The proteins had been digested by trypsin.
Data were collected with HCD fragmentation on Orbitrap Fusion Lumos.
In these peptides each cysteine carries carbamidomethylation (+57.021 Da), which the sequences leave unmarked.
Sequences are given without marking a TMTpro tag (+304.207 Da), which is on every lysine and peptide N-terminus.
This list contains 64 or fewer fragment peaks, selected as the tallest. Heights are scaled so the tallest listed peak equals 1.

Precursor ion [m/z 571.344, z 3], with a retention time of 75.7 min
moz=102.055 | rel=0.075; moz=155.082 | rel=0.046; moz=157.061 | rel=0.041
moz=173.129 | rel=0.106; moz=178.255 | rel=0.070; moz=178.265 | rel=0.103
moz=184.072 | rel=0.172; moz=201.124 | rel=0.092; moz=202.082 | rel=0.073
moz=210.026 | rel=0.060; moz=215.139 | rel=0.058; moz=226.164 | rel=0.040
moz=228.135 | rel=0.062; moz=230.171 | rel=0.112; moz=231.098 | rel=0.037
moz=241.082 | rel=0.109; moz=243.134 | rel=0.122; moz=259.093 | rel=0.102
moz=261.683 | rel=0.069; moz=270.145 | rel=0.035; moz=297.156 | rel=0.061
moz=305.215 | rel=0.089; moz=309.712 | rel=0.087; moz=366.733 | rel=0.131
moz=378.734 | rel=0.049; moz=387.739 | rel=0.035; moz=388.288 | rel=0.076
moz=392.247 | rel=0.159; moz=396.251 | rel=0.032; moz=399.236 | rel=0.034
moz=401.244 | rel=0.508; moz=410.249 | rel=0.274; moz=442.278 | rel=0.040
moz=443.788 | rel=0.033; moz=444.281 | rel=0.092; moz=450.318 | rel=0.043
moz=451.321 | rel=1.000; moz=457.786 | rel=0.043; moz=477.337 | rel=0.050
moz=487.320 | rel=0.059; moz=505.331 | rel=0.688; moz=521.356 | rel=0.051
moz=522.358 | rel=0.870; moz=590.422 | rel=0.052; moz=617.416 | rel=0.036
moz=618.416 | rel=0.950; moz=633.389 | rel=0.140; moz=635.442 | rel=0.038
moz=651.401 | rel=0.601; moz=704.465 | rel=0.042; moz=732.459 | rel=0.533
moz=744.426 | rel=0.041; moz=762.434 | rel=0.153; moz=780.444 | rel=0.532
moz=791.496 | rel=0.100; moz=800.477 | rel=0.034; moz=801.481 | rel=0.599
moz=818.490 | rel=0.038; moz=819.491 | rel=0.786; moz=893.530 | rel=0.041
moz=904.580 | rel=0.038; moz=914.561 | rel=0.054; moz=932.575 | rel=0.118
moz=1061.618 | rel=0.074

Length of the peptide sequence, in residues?
It has 10 residues.

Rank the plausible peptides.
SLLNSLEEAK (0.99)

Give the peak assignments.
y1 = 451.321; b3 = 618.416; y2 = 522.358; b5 = 819.491; b2 = 505.331; y3 = 651.401; b5-18 = 801.481; b4 = 732.459; y4 = 780.444; int NS-18 = 184.072; b1 = 392.247; y4-18 = 762.434; y3-18 = 633.389; int LE = 243.134; b6 = 932.575; int EE-18 = 241.082; int SL-28 = 173.129; int EE = 259.093; a5 = 791.496; int SL = 201.124; cleaved tag = 305.215; immonium E = 102.055; b7 = 1061.618; int NS = 202.082; y2^2 = 261.683; int LN = 228.135; b2-18 = 487.320; int LE-28 = 215.139; b6-18 = 914.561; a3 = 590.422; a2 = 477.337; a4 = 704.465; y5 = 893.530; y1^2 = 226.164; a6 = 904.580; int EE-28 = 231.098

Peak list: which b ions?
b1, b2, b3, b4, b5, b6 and b7.

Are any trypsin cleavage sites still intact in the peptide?
None.